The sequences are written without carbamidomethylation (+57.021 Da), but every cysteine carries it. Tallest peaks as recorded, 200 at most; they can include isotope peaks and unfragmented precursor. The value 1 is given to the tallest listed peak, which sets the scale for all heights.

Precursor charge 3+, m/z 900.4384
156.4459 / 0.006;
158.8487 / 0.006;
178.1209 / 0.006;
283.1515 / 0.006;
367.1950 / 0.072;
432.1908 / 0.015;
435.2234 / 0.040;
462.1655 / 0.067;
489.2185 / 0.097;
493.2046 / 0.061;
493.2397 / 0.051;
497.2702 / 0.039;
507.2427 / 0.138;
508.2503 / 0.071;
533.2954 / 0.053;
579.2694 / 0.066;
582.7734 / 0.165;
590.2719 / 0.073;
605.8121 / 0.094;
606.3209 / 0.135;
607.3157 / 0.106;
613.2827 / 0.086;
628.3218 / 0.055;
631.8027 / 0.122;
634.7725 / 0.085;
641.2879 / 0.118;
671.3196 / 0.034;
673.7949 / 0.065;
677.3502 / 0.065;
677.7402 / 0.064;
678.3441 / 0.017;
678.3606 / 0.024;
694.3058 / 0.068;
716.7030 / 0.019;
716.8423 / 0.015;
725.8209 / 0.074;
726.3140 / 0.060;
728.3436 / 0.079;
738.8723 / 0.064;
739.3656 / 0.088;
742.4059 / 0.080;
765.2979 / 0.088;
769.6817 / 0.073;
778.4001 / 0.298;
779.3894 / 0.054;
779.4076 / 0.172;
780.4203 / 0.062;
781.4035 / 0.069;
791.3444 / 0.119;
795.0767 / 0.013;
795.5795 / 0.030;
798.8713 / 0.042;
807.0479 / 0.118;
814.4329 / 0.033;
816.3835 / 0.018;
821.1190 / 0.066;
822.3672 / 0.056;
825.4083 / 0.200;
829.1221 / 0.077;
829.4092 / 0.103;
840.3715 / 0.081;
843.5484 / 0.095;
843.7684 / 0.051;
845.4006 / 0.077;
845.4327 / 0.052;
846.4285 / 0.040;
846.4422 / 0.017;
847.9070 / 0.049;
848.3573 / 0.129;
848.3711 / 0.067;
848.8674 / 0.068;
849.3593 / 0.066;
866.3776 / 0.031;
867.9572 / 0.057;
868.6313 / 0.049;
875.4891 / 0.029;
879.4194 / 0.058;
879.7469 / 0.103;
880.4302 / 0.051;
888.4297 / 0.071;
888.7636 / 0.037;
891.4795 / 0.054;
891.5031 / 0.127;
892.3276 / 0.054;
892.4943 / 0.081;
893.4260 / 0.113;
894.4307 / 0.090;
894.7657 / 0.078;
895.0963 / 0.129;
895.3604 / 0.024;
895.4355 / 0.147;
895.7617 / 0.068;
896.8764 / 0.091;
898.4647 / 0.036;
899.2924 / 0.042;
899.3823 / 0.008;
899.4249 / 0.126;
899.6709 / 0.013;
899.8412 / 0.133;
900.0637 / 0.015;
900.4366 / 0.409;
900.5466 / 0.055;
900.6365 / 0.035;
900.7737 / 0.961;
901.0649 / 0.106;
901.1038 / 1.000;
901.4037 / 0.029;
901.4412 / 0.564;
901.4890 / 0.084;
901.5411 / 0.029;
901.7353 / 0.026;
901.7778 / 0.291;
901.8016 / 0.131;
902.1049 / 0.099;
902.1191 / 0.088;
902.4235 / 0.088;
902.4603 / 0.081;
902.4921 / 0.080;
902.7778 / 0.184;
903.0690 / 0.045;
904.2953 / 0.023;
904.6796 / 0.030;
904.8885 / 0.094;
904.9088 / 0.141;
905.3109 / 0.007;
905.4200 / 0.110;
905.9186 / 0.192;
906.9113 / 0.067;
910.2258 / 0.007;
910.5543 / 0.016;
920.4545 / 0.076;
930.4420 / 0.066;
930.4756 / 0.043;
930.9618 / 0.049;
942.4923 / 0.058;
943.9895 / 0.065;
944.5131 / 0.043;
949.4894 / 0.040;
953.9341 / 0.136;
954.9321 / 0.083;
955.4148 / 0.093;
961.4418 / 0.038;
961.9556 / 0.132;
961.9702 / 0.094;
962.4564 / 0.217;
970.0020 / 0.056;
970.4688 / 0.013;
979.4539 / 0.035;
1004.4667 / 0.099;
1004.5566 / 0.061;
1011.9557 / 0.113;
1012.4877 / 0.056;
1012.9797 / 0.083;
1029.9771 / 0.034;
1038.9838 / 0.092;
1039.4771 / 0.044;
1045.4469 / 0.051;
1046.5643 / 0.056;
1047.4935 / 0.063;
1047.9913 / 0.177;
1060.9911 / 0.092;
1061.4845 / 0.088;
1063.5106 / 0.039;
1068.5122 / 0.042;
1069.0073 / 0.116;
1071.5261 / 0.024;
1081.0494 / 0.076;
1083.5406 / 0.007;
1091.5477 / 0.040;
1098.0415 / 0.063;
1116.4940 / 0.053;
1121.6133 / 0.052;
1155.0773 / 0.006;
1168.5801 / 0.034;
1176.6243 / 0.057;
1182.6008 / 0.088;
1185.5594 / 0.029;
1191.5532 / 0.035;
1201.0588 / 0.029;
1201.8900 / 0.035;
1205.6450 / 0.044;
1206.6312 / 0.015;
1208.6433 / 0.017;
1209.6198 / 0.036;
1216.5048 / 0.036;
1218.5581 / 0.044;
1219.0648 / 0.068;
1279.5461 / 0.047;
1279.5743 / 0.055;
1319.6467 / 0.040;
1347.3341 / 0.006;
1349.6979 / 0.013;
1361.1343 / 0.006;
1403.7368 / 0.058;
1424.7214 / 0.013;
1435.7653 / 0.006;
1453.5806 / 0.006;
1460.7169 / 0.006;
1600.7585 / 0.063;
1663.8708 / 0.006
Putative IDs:
#1 LDLSHCSHLTDQSSNLLTAVGSSTR | high, 90%
Elemental formula: C110H183N35O42S
Calculated mass: 2698.2981 Da
Error: -1.7 ppm
Intensity explained: 32%
Backbone bonds with an ion: 12 of 24
Source protein: Lysine-specific demethylase 2A (KDM2A, Q9Y2K7)
Residues: 1069-1093
Neutral mass: 2698.293 Da
Annotation: 507.2427 -> y5 | 508.2503 -> y5 M+1 | 582.7734 -> b10++ | 606.3209 -> y6 | 677.3502 -> y7 | 778.4001 -> y8 | 779.4076 -> y8 M+1 | 791.3444 -> b14++ | 848.3711 -> b15++ | 848.8674 -> b15++ M+1 | 891.4795 -> y9 | 900.4366 -> p+++ | 900.7737 -> p+++ M+1 | 901.1038 -> p+++ M+2 | 901.4412 -> p+++ M+3 | 904.9088 -> b16++ | 943.9895 -> y18++ | 961.4418 -> b17++ | 1004.5566 -> y10 | 1011.9557 -> b18++ | 1038.9838 -> b19-NH3++ | 1039.4771 -> b19-NH3++ M+1 | 1047.4935 -> b19++ | 1063.5106 -> b9 | 1205.6450 -> y12 | 1279.5743 -> b11 | 1403.7368 -> y14-NH3

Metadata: Sample source (organism): Homo sapiens. Recorded for this sample: material: esophagogastric junction tissue. Digestion was done with trypsin. Instrument: autoflex.